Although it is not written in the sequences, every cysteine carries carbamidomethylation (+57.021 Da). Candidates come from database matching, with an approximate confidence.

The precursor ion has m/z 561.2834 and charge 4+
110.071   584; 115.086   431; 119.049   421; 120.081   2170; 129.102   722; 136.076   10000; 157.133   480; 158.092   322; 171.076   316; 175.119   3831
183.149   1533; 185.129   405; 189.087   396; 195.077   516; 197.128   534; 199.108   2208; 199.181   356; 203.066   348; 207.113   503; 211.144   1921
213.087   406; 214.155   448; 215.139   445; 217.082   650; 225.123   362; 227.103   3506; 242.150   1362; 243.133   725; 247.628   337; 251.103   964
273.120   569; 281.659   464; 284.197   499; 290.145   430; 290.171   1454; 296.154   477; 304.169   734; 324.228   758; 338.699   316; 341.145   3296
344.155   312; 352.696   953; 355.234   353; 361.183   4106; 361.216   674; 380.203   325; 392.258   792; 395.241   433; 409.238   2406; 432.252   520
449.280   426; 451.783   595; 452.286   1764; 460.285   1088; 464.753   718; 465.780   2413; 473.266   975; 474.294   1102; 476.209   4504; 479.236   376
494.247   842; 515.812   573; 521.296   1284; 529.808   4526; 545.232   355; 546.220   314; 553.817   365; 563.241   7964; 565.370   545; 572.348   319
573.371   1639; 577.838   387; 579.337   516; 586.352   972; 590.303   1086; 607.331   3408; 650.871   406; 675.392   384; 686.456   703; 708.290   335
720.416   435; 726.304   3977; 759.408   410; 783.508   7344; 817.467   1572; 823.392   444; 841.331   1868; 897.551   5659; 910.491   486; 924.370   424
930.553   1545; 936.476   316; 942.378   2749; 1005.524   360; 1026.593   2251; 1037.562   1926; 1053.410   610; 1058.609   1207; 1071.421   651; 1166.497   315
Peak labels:
  175.119 y(1) +R
  290.145 y(2) +D
  361.183 y(3) +A
  476.209 y(4) +D
  563.241 y(5) +S
  726.304 y(6) +Y
  841.331 y(7) +D
  942.378 y(8) +T
  1071.421 y(9) +E
  380.203 b(3) +KNH
  494.247 b(4) +N
  247.628 b(4)^2
  607.331 b(5) +I
  304.169 b(5)^2
  352.696 b(6)^2 +P
  817.467 b(7) +L
  409.238 b(7)^2
  930.553 b(8) +L
  465.780 b(8)^2
  1058.609 b(9) +Q
  529.808 b(9)^2
  586.352 b(10)^2 +I
  650.871 b(11)^2 +E
  158.092 y(1)-NH3
  273.120 y(2)-NH3
  344.155 y(3)-NH3
  545.232 y(5)-H2O
  546.220 y(5)-NH3
  708.290 y(6)-H2O
  924.370 y(8)-H2O
  1053.410 y(9)-H2O
  1166.497 y(10)-H2O
  590.303 b(5)-NH3
  521.296 b(9)-NH3^2
  577.838 b(10)-NH3^2
  579.337 a(5)
  183.149 internal IP-CO
  189.087 internal TD-CO
  203.066 internal SD
  211.144 internal IP
  214.155 internal LQ-CO
  215.139 internal IE-CO
  217.082 internal TD
  225.123 internal IE-H2O
  242.150 internal LQ
  243.133 internal IE
  251.103 internal YS
  324.228 internal IPL
  355.234 internal LLQ
  452.286 internal PLLQ
  479.236 internal NHNI
  565.370 internal PLLQI
  110.071 immonium H
  136.076 immonium Y
Peptide call: KNHNIPLLQIETDYSDADR
Estimated probability: 99%
Alternatives: none in contention
Modified residues: none
Chemical formula: C96H152N28O34
Protein match: 2-hydroxyacyl-CoA dehydratase (GQ588_12615, A0A857DJ96)
Residues: 348-366
Species: Dehalobacter restrictus
Observed mass: 2241.104 Da
Stretches of unproven order: K1-H3

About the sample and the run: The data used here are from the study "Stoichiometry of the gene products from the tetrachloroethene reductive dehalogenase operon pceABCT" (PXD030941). Species sampled: Dehalobacter restrictus. Digest: trypsin. Recorded with HCD fragmentation (instrument: Orbitrap Exploris 480).